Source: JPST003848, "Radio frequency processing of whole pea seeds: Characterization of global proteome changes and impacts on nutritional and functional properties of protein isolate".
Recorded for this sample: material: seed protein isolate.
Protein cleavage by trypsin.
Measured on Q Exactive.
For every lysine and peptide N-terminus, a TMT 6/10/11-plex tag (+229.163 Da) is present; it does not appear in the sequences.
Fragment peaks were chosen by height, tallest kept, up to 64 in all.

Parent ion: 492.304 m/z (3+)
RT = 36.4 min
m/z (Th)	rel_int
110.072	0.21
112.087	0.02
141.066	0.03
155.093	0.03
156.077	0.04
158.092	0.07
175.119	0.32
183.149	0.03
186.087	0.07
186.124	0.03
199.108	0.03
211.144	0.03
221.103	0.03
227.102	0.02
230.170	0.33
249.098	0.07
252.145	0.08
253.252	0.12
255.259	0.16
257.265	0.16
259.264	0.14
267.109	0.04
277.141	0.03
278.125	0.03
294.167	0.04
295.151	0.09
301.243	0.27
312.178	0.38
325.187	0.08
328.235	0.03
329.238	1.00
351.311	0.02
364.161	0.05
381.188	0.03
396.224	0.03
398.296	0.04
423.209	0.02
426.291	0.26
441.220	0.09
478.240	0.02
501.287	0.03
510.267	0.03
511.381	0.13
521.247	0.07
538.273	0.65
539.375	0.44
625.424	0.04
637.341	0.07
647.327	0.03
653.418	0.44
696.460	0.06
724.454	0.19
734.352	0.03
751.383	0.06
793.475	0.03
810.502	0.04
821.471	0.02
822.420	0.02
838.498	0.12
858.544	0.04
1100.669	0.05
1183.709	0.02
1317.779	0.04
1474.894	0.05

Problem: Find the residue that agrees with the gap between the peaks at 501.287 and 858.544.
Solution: The gap comes to 357.257. The residue that fits is lysine (K) with a TMT 6/10/11-plex tag, residue mass 357.258.

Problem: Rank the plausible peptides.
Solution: VGDKIETVR
ID confidence: secure, 99%
Other contenders: nothing close

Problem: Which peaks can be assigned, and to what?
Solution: 112.087: imm. R-NH3, 158.092: y1-NH3, 175.119: y1, 230.170: tag ion, 301.243: a1, 329.238: b1, 501.287: b3, 858.544: b4, 1100.669: b6, 1183.709: b7-H2O, 1474.894: prec
Further peaks fit a co-eluting peptide: VPLNANVPEHR (3+, m/z 492.28): 312.178: y2, 426.291: b2, 441.220: y3, 538.273: y4, 539.375: b3, 637.341: y5, 653.418: b4, 724.454: b5, 751.383: y6, 822.420: y7, 838.498: b6